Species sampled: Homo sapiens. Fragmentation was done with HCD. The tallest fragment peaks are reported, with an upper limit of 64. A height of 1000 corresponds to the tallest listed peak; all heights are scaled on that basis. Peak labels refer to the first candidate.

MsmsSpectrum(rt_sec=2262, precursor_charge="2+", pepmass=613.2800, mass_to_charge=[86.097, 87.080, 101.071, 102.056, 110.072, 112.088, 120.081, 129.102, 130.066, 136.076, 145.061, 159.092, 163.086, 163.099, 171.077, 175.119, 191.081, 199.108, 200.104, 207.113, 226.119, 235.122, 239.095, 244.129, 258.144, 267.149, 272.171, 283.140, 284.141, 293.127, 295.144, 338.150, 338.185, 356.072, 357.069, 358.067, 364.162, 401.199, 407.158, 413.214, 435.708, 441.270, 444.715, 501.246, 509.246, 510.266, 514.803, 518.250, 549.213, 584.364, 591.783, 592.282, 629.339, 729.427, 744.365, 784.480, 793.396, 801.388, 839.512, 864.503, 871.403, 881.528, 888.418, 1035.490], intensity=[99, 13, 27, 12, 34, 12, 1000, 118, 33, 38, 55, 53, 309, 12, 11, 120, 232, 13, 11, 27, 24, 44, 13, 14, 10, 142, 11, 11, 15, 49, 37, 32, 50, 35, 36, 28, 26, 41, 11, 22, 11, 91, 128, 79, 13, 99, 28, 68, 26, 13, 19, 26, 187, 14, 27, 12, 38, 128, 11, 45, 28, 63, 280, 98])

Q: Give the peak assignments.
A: y1 at 175.12, y2 at 338.19, y3 at 501.25, y4 at 629.34, y5 at 744.37, y6 at 801.39, y6^2 at 401.20, y7 at 888.42, y7^2 at 444.72, y8 at 1035.49, y8^2 at 518.25, b1 at 191.08, b2 at 338.15, y7-17 at 871.40, y7-18^2 at 435.71, y8-18^2 at 509.25, a1 at 163.09, int. SG at 145.06, int. DK at 244.13, int. FSGD at 407.16, imm R-17 at 112.09, imm F at 120.08, imm Y at 136.08

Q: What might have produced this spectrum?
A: [Carbamyl]-FFSGDKYYR
P(correct): 0.90
Other contenders: n/a

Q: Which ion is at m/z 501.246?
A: m/z: 501.246 | Ion: y3 | Description: the last 3 residues (YYR), charge 1+

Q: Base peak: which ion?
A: m/z 120.081: imm F, the immonium ion of phenylalanine.

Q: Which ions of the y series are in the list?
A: y1, y2, y3, y4, y5, y6, y7 and y8.